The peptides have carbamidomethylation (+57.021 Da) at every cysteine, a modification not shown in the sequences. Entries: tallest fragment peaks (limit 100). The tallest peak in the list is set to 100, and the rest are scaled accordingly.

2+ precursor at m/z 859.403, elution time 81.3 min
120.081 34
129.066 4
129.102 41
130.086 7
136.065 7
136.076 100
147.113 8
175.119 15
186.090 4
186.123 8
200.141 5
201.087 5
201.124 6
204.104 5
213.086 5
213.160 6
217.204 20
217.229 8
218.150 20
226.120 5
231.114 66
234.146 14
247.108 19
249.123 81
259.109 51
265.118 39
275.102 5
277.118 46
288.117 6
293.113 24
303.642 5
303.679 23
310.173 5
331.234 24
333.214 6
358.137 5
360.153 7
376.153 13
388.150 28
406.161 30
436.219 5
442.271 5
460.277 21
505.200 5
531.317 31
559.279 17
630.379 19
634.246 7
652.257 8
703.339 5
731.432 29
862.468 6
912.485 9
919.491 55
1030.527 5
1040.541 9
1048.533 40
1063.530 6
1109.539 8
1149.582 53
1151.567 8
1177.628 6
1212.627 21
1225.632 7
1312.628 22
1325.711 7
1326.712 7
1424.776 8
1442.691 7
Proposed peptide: EFEYTEGMTVAEIAK [secure]
Intensity explained: 68%
Bonds covered: 13 of 14
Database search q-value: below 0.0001
From protein: Translation initiation factor IF-2 (infB, Q8DVP9)
Neutral mass: 1716.791 Da
Residues the ladder does not order: E1-F2
Peak annotations:
immonium F: 120.08
y1-H2O: 129.10
y1-NH3: 130.09
immonium Y: 136.08
y1: 147.11
y2-H2O: 200.14
internal-AE: 201.09
y2-NH3: 201.12
y2: 218.15
internal-YT-H2O: 247.11
a2: 249.12
b2-H2O: 259.11
internal-YT: 265.12
internal-EY-H2O: 275.10
b2: 277.12
internal-TEG: 288.12
internal-EY: 293.11
y3: 331.23
b3-H2O: 388.15
b3: 406.16
y4: 460.28
y5: 531.32
y6: 630.38
b5-H2O: 652.26
y7: 731.43
y8: 862.47
y9: 919.49
y10-H2O: 1030.53
y10: 1048.53
y11: 1149.58

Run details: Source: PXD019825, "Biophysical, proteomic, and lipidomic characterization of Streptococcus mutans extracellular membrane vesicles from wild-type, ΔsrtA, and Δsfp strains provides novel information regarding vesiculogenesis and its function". Sample: Streptococcus mutans serotype C. Conditions of this sample: material: cytoplasmic membrane; medium: Terleckyj defined medium; genotype: wild type. Proteins were proteolysed with trypsin. Recorded on Q Exactive HF.